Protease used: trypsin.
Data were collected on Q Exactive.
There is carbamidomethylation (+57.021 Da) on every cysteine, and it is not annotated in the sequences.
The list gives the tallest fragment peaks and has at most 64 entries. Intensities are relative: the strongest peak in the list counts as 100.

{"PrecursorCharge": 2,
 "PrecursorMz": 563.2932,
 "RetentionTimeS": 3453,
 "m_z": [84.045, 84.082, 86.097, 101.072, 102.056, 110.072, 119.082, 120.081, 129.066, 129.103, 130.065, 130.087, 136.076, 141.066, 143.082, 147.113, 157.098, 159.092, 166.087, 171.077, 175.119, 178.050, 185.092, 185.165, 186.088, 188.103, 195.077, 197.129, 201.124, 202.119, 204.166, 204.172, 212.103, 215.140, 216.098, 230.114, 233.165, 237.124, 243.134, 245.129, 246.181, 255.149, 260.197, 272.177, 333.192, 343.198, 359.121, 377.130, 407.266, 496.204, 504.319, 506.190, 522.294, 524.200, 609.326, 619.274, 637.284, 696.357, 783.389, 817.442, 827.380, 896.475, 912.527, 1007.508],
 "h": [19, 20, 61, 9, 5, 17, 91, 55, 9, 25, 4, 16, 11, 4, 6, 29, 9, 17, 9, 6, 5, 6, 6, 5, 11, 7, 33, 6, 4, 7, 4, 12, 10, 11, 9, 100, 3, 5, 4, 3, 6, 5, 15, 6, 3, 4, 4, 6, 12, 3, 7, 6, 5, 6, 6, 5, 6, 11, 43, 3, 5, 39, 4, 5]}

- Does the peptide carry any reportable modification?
  None to report.

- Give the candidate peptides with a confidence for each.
  TQISSSDFLK
Est. probability: 0.99

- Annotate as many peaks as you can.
  84.045 imm(Q-NH3); 84.082 imm(K-NH3); 86.097 imm(L/I); 101.072 imm(Q); 120.081 imm(F); 129.103 y1-H2O; 130.087 y1-NH3; 147.113 y1; 201.124 IS internal; 202.119 a2; 212.103 b2-H2O; 230.114 b2; 260.197 y2; 343.198 b3; 377.130 SSSD internal; 407.266 y3; 522.294 y4; 609.326 y5; 696.357 y6; 783.389 y7; 896.475 y8; 1007.508 y9-NH3

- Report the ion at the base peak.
  The signal at m/z 230.114 corresponds to b2, namely the first 2 residues (TQ), charge 1+.

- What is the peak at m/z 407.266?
  At m/z 407.266 the ion is y3, which denotes the last 3 residues (FLK), charge 1+.